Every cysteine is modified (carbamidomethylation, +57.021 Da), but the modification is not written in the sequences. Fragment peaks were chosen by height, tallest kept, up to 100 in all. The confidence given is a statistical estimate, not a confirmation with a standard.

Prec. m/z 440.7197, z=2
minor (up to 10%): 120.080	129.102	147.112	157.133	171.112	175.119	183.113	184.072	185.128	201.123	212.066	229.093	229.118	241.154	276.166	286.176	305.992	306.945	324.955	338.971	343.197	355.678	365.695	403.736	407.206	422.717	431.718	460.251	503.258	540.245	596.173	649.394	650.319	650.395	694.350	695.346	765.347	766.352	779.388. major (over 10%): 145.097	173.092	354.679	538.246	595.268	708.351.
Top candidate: TAIGMMTR
Reliability: firm
PTMs: none
Elemental formula: C35H65N11O11S2
Matched intensity: 83%
Stretches of unproven order: none
Assignments: 175.119 y1; 276.166 y2; 407.206 y3; 538.246 y4; 595.268 y5; 708.351 y6; 354.679 y6^2; 779.388 y7; 173.092 b2; 286.176 b3; 343.197 b4; 145.097 a2; 431.718 precursor-18^2; 157.133 int AI-28; 171.112 int IG; 185.128 int AI

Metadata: Material from Homo sapiens was analysed. Fragmented using HCD.